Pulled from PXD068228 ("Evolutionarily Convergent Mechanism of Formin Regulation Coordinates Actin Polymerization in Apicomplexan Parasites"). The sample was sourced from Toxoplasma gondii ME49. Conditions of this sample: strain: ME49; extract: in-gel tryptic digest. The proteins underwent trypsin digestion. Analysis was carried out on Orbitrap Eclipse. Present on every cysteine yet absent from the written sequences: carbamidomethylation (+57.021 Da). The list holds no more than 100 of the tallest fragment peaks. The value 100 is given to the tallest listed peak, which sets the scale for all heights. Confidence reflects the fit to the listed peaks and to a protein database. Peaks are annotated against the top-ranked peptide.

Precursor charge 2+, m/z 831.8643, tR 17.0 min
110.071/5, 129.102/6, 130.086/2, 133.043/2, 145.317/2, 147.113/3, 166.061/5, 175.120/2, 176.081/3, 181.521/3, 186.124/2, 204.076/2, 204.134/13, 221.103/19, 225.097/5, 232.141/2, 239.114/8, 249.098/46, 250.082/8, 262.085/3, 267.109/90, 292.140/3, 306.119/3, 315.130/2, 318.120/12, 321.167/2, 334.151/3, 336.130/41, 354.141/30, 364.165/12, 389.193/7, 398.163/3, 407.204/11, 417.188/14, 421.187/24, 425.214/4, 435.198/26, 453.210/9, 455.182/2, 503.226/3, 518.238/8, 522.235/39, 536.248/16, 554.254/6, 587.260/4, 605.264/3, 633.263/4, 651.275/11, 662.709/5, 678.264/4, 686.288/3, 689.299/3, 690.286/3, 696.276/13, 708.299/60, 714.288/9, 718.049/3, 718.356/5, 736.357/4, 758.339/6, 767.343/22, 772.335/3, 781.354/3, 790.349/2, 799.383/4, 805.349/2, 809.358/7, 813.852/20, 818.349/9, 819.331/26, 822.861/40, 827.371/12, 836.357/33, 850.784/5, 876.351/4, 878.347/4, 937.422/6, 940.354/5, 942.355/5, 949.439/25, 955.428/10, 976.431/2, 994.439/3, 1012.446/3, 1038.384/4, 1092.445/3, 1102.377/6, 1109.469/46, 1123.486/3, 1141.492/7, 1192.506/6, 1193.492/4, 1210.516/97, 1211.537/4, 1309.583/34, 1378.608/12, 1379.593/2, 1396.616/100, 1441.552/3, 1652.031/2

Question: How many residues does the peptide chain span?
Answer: 15 residues.

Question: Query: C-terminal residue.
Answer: Lysine [K].

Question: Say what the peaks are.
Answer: y1 at 147.113, y2 at 204.134, y3 at 364.165, y4 at 421.187, y5 at 522.235, y6 at 651.275, y7 at 708.299, y8 at 836.357, y9 at 949.439, y10 at 1109.469, y11 at 1210.516, y12 at 1309.583, y13 at 1396.616, y14(2+) at 767.343, b2 at 267.109, b3 at 354.141, b4 at 453.210, b5 at 554.254, b6 at 714.288, b7 at 827.371, b8 at 955.428, b9 at 1012.446, b10 at 1141.492, y1-H2O at 129.102, y1-NH3 at 130.086, y2-H2O at 186.124, y6-H2O at 633.263, y7-H2O at 690.286, y8-H2O at 818.349, y8-NH3 at 819.331, y10-NH3 at 1092.445, y11-H2O at 1192.506, y11-NH3 at 1193.492, y13-H2O at 1378.608, y13-NH3 at 1379.593, y14-H2O(2+) at 758.339, b2-H2O at 249.098, b3-H2O at 336.130, b4-H2O at 435.198, b5-H2O at 536.248, b6-H2O at 696.276, b7-H2O at 809.358, b8-H2O at 937.422, b9-H2O at 994.439, b10-H2O at 1123.486, a2 at 239.114, a4 at 425.214, a6 at 686.288, precursor-H2O(2+) at 822.861, internal HS at 225.097, internal TC at 262.085, internal QGE at 315.130, internal TCIQ at 503.226, imm H at 110.071, imm C(cam) at 133.043

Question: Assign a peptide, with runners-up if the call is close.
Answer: EHSVTCIQGETGCGK
Conf.: high

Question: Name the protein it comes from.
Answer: Helicase associated domain (Ha2) protein (TGME49_318440, A0A125YMN8), residues 296 to 310.

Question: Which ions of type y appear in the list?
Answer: y1, y2, y3, y4, y5, y6, y7, y8, y9, y10, y11, y12, y13 and y14.